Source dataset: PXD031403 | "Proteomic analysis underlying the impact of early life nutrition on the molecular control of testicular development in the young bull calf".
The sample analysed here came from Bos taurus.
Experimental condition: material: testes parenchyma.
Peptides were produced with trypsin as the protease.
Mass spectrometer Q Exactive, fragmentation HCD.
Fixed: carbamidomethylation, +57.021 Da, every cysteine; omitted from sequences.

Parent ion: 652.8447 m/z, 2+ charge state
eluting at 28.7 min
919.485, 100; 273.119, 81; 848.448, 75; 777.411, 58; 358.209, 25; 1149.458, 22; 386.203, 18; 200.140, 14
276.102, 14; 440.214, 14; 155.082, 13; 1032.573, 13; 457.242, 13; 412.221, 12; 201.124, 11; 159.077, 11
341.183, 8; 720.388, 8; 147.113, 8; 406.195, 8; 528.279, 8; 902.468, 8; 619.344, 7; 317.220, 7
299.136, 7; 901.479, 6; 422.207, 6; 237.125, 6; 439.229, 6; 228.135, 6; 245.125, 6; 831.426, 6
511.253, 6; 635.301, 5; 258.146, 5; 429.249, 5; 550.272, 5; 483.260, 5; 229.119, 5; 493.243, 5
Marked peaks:
- y1, 147.113
- b2, 159.077
- internal-NI-CO, 200.140
- internal-NI, 228.135
- a3, 245.125
- b3, 273.119
- y3, 317.220
- a4, 358.209
- b4, 386.203
- a5, 429.249
- b5-H2O, 439.229
- b5-NH3, 440.214
- b5, 457.242
- b6-NH3, 511.253
- b6, 528.279
- y6, 619.344
- y7, 720.388
- y8, 777.411
- y9-NH3, 831.426
- y9, 848.448
- y10-H2O, 901.479
- y10-NH3, 902.468
- y10, 919.485
- y11, 1032.573
Likeliest peptide: TGNIAAGTSTNGIK
Confidence: confident, 99%
Modified residues: none
Monoisotopic mass: 1303.6732 Da
Precursor error: +1.3 ppm
Backbone bonds with an ion: 9 of 13
Protein: N(4)-(Beta-N-acetylglucosaminyl)-L-asparaginase (AGA, F1MGY9)
Position in protein: 215-228
Protein's organism: Bos taurus
Precursor neutral mass: 1303.675 Da
Order not shown by the fragments: T1-G2, S9-N11, G12-I13